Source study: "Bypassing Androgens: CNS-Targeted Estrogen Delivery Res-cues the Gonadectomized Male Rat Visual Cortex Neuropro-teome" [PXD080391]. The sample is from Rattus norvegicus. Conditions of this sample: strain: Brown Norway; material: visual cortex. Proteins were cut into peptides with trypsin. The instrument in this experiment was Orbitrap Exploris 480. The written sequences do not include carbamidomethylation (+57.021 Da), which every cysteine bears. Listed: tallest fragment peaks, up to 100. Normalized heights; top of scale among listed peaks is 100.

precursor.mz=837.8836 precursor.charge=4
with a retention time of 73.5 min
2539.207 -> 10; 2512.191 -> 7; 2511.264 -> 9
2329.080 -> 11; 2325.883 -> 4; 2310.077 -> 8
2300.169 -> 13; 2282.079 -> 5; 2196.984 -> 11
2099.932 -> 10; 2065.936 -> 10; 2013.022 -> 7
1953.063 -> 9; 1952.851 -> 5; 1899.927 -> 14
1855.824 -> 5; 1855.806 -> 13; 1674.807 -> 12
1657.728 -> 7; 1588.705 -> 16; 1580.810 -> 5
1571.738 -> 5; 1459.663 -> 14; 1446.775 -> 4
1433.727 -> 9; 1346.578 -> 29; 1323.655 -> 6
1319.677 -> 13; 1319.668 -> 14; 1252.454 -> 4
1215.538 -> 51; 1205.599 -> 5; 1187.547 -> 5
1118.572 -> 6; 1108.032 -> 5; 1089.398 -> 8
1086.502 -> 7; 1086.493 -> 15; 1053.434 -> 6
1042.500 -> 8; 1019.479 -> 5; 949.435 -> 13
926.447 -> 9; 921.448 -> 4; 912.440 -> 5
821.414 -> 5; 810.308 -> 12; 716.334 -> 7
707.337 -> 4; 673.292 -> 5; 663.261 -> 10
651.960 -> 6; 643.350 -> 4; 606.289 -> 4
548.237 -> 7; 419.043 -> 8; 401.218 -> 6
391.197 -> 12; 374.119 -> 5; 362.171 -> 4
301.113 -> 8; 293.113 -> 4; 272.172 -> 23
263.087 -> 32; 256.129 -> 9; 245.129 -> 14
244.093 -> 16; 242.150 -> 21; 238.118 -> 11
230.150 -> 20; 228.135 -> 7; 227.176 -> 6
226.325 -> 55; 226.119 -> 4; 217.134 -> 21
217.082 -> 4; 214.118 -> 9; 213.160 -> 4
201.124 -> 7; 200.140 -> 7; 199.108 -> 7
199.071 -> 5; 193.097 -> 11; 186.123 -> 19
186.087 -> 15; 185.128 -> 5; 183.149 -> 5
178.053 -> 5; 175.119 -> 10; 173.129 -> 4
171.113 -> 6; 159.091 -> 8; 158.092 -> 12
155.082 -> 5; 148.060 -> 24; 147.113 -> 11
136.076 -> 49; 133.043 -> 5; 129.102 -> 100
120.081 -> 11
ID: TKPFPWGDGNHTLFHNPHMNPLPTGYEDE - probable
Mods: none
Molecular formula: C152H210N40O45S
Calculated monoisotopic mass: 3347.5094 Da
Precursor error: -1.2 ppm
Intensity explained: 17%
Order taken from the database: T1-K2, P3-H18, M19-N20, P21-L22, P23-E27
What each peak is: 120.081 -> immonium F | 136.076 -> immonium Y | 148.060 -> y1 | 159.091 -> immonium W | 230.150 -> b2 | 263.087 -> y2 | 374.119 -> y3-H2O | 810.308 -> y7 | 1042.500 -> b18++ | 2329.080 -> b20 | 2539.207 -> b22
Probably mixed in: NVSSILGFDSNQLPANAPIEDRR, charge 3, m/z 838.43; its peaks: 175.119 -> y1 | 214.118 -> b2 | 1580.810 -> y14 | 1899.927 -> y17 | 2013.022 -> y18 | 2300.169 -> y21